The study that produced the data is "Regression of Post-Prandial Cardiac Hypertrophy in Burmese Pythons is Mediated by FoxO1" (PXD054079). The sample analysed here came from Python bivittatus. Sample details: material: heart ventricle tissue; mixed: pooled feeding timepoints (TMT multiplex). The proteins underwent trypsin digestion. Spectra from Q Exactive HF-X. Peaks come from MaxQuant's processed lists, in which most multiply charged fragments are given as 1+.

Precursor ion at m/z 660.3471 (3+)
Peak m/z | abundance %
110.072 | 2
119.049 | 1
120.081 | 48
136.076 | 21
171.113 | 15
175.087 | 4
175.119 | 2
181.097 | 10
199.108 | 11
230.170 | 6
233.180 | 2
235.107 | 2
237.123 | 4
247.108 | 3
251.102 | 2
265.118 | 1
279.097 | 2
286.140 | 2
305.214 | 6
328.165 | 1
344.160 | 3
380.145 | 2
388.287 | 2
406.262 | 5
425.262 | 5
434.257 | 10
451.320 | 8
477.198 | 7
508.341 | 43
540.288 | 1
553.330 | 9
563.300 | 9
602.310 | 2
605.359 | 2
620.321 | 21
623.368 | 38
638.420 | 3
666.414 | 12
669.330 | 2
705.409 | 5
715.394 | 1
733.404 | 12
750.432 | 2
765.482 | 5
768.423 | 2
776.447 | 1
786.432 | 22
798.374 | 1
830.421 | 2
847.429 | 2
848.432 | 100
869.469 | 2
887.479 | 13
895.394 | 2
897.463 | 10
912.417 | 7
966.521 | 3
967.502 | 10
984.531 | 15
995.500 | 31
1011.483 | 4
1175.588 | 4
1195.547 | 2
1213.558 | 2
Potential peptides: {"(tmtpro)-EEGLDFPTYDGK(tmtpro)": "99%"}
Calculated mass: 1978.0181 Da
Precursor error: +0.7 ppm
Share of listed intensity explained: 84%
Taxon: Python bivittatus
Measured neutral mass: 1978.019 Da
Specificity: one end was not made by the enzyme
Order taken from the database: none
Peak labels:
* 120.081 = imm(F)
* 136.076 = imm(Y)
* 171.113 = int. GL
* 181.097 = int. PT-H2O
* 199.108 = int. PT
* 237.123 = int. TY-CO
* 247.108 = int. TY-H2O
* 251.102 = int. YD-CO
* 265.118 = int. TY
* 279.097 = int. YD
* 286.140 = int. GLD
* 305.214 = intact tag
* 380.145 = int. TYD
* 406.262 = a1
* 434.257 = b1
* 451.320 = y1
* 477.198 = int. PTYD
* 508.341 = y2
* 563.300 = b2
* 602.310 = b3-H2O
* 605.359 = y3-H2O
* 620.321 = b3
* 623.368 = y3
* 705.409 = a4
* 715.394 = b4-H2O
* 733.404 = b4
* 768.423 = y4-H2O
* 786.432 = y4
* 830.421 = b5-H2O
* 848.432 = b5
* 869.469 = y5-H2O
* 887.479 = y5
* 966.521 = y6-H2O
* 967.502 = y6-NH3
* 984.531 = y6
* 995.500 = b6
* 1175.588 = b8-H2O